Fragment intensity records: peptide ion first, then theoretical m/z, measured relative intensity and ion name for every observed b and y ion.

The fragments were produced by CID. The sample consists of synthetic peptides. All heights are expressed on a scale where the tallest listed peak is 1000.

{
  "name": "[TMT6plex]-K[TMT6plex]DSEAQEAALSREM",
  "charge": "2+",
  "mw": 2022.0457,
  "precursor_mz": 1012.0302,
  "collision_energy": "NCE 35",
  "productMz": [435.202,522.234,587.428,623.838,635.318,659.356,694.875,702.455,706.355,751.417,777.392,789.487,794.933,872.983,906.435,918.530,937.505,989.567,1034.494,1105.531,1117.625,1234.573,1246.668,1317.705,1321.605,1388.742,1436.632,1501.826,1588.858],
  "h": [30,60,170,130,70,270,330,1000,80,110,430,60,60,260,90,310,560,200,70,360,170,60,340,120,1000,110,190,90,20],
  "annotation": ["y3","y4","b1","b7++","y5","b8++","b9++","b2","y6","b10++","y7","b3","b11++","b12++","y8","b4","b13++","b5","y9","y10","b6","y11","b7","b8","y12","b9","y13","b10","b11"]
}

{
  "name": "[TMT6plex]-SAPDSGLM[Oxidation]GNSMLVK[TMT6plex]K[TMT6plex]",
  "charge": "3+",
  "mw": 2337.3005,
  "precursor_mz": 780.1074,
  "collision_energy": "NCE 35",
  "productMz": [376.276,388.239,600.319,733.534,744.373,832.602,870.002,945.686,976.042],
  "h": [250,500,1000,500,250,250,1000,250,500],
  "annotation": ["y1","b2","b4","y2","b6","y3","y12++","y4","y14++"]
}

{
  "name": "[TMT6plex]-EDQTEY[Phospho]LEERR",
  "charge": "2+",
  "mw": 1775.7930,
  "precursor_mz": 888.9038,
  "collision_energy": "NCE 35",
  "productMz": [331.220,359.213,460.263,473.213,474.240,588.258,589.305,602.298,652.288,702.389,703.346,709.801,801.848,832.389,945.419,1074.462,1075.418,1175.509,1188.502,1303.568,1317.545,1418.595,1446.588,1602.689],
  "h": [90,110,70,30,640,10,30,60,30,40,40,20,130,1000,100,20,50,30,70,250,100,50,100,50],
  "annotation": ["y2","b1","y3","y6++","b2","y8++","y4","b3","y9++","y5","b4","y10++","b10++","b5","y6","y7","b6","y8","b7","y9","b8","y10","b9","b10"]
}

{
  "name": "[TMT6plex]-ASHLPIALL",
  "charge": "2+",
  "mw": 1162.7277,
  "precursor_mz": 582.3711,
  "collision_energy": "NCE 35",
  "productMz": [319.695,368.221,424.763,460.282,516.824,525.298,526.360,638.382,639.444,848.519,919.556],
  "h": [40,50,230,1000,650,70,140,310,100,20,20],
  "annotation": ["b4++","b5++","b6++","b7++","b8++","b3","y5","b4","y6","b6","b7"]
}

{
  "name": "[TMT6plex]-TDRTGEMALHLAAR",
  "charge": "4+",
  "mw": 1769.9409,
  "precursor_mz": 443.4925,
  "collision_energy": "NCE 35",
  "productMz": [175.119,246.156,251.157,284.172,301.677,317.193,331.218,340.714,430.277,447.898,485.592,509.271,510.753,532.950,534.785,546.271,567.336,585.308,602.813,671.343],
  "h": [40,20,10,110,10,200,10,20,990,80,60,40,70,50,20,340,80,30,1000,150],
  "annotation": ["y1","y2","y7+++","y5++","b3++","y3","b1","y6++","y4","b10+++","b11+++","b12+++","b7++","b13+++","y10++","b8++","y5","y11++","b9++","b10++"]
}

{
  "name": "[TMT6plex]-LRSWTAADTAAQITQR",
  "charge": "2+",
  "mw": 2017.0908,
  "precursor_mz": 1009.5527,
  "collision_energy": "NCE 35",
  "productMz": [343.254,499.355,517.309,565.811,616.335,645.368,651.854,687.372,716.405,751.402,772.467,787.442,807.944,838.429,858.468,873.514,888.490,922.497,944.552,1015.589,1074.554,1130.616,1145.591,1231.663,1246.639,1302.700,1373.737,1432.718,1501.796,1519.750,1614.880,1843.986],
  "h": [20,30,30,60,20,20,30,60,20,150,20,40,60,40,10,20,1000,60,30,20,40,910,50,10,50,30,60,40,60,80,40,60],
  "annotation": ["b1","b2","y4","b8++","b9++","y5","b10++","b11++","y6","b12++","b4","y7","b13++","y15++","b14++","b5","y8","b15++","b6","b7","y10","b8","y11","b9","y12","b10","b11","y13","b12","y14","b13","b15"]
}

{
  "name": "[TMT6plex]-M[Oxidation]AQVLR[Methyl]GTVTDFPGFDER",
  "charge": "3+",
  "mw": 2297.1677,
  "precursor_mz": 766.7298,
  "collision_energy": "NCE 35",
  "productMz": [304.162,312.143,360.669,377.206,419.188,434.203,448.243,479.789,491.717,508.300,542.241,558.823,566.257,576.301,591.775,608.358,623.278,642.299,658.882,670.810,675.370,716.395,720.331,755.868,788.454,789.929,812.410,838.456,861.944,866.966,867.400,925.973,940.501,958.571,961.492,982.427,998.014,1015.592,1062.535,1083.474,1116.640,1182.543,1283.590,1316.756,1340.612,1431.783,1578.851],
  "h": [770,50,20,210,40,30,460,100,30,50,140,40,60,480,50,100,220,220,110,380,740,510,320,150,350,200,180,50,180,50,1000,260,60,240,1000,50,560,160,350,60,80,20,10,10,40,20,20],
  "annotation": ["y2","y5++","y6++","b1","y3","y7++","b2","b6++","y8++","b7++","y9++","b8++","y4","b3","y10++","b9++","y5","y11++","b10++","y12++","b4","b11++","y6","y13++","b5","b12++","y14++","b13++","y15++","b14++","y7","y16++","b15++","b6","y17++","y8","b16++","b7","b17++","y9","b8","y10","y11","b10","y12","b11","b12"]
}